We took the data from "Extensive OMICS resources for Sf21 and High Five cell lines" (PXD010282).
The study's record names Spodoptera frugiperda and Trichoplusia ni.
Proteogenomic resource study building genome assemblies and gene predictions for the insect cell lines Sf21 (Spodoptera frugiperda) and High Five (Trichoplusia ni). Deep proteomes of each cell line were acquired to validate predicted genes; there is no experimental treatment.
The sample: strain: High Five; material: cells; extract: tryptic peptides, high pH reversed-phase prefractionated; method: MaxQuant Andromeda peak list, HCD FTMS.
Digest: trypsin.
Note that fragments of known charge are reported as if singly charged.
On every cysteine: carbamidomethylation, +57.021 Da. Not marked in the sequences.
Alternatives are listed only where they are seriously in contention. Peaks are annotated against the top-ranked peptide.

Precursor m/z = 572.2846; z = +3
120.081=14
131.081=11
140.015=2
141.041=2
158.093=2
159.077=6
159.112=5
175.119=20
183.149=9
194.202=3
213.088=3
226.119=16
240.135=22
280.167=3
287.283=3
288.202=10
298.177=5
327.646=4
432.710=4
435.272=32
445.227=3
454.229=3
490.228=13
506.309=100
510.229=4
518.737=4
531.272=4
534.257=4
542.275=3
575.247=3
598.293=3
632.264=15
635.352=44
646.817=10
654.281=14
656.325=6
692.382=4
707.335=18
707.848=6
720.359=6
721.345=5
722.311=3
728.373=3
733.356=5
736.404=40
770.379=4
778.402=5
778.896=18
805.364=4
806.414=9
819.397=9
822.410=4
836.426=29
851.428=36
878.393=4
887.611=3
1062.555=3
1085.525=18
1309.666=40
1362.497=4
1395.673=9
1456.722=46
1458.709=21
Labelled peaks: 175.119 y1; 288.202 y2; 435.272 y3; 506.309 y4; 635.352 y5; 736.404 y6; 1085.525 y9; 778.896 y13^2; 822.410 y14^2; 159.077 b2; 158.093 y1-NH3; 534.257 y9-H2O^2; 598.293 y10-H2O^2; 646.817 y11-H2O^2; 720.359 y12-H2O^2; 770.379 y13-NH3^2; 240.135 b3-H2O; 131.081 a2; 226.119 int. PQ; 120.081 imm. F
Best candidate: ASVFPQPLDTEAFIR and an aluminium ion in place of three protons (+23.958 Da), position not fixed by the fragments (confidence 90%)
Measured neutral mass: 1713.832 Da